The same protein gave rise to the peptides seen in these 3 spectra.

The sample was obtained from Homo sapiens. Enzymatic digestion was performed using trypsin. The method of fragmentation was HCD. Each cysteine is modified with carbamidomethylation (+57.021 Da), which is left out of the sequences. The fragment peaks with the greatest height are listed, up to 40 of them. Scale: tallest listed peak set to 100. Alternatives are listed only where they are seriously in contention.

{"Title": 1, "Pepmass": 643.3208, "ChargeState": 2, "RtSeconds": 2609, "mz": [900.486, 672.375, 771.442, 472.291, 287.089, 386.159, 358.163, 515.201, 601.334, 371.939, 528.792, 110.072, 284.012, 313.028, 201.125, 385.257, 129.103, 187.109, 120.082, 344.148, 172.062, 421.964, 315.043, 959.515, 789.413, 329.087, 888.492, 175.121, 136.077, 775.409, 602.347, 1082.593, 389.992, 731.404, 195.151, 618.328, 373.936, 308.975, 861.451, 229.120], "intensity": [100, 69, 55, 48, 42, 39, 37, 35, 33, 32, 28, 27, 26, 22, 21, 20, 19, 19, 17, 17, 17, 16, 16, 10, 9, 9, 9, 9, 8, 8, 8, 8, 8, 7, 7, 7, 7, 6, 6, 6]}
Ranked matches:
#1 [+42.0106]-EDVEVAESPLR (prob. 0.99)
Annotated peaks: 175.121 = y1, 385.257 = y3, 472.291 = y4, 601.334 = y5, 672.375 = y6, 771.442 = y7, 900.486 = y8, 172.062 = b1, 287.089 = b2, 386.159 = b3, 515.201 = b4, 358.163 = a3, 201.125 = internal VE-CO, 229.120 = internal VE, 344.148 = internal DVE

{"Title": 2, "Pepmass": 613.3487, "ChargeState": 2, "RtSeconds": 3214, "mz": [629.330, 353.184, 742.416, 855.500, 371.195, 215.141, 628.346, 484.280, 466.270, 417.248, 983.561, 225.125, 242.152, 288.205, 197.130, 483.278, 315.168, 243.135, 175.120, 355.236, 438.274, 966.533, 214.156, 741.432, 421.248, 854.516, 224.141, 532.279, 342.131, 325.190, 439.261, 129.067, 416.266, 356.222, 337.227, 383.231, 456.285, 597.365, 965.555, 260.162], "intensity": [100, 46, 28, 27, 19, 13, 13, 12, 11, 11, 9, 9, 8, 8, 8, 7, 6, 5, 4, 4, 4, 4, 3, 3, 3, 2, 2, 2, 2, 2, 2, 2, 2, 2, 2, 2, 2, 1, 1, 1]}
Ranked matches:
#1 ELQLIPDQ[+0.9840]LR (prob. 0.99)
Annotated peaks: 175.120 = y1, 288.205 = y2, 417.248 = y3, 532.279 = y4, 629.330 = y5, 315.168 = y5++, 742.416 = y6, 855.500 = y7, 983.561 = y8, 243.135 = b2, 371.195 = b3, 484.280 = b4, 597.365 = b5, 965.555 = y8-H2O, 966.533 = y8-NH3, 483.278 = y8-H2O++, 225.125 = b2-H2O, 353.184 = b3-H2O, 466.270 = b4-H2O, 215.141 = a2, 456.285 = a4, 214.156 = internal LQ-CO, 242.152 = internal LQ, 342.131 = internal PDQ[+0.9840], 355.236 = internal LQL, 439.261 = internal LIPD

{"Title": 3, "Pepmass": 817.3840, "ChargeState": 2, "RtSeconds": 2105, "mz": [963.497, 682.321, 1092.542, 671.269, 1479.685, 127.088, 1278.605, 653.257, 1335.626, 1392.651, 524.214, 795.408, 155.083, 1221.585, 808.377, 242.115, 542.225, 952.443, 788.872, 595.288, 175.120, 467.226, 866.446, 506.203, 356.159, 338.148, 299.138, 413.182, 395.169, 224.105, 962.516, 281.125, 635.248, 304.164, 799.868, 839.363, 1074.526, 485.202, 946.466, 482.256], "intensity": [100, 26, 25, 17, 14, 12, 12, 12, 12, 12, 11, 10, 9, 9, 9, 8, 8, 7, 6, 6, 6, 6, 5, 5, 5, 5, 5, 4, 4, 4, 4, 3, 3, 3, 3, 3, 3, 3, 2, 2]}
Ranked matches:
#1 GPSGGGEEPALSQYQ[+0.9840]R (prob. 0.99)
Annotated peaks: 175.120 = y1, 304.164 = y2, 467.226 = y3, 595.288 = y4, 682.321 = y5, 795.408 = y6, 866.446 = y7, 963.497 = y8, 482.256 = y8++, 1092.542 = y9, 1221.585 = y10, 1278.605 = y11, 1335.626 = y12, 1392.651 = y13, 1479.685 = y14, 788.872 = y15++, 155.083 = b2, 242.115 = b3, 299.138 = b4, 356.159 = b5, 413.182 = b6, 542.225 = b7, 671.269 = b8, 839.363 = b10, 952.443 = b11, 946.466 = y8-NH3, 1074.526 = y9-H2O, 224.105 = b3-H2O, 281.125 = b4-H2O, 338.148 = b5-H2O, 395.169 = b6-H2O, 524.214 = b7-H2O, 653.257 = b8-H2O, 127.088 = a2, 808.377 = p-H2O++, 485.202 = internal PSGGGE

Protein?
Nuclear pore complex protein Nup88 (NUP88, Q99567).

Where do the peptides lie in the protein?
GPSGGGEEPALSQYQR (85-100), EDVEVAESPLR (510-520), ELQLIPDQLR (664-673).

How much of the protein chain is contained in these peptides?
37/741 residues (5%).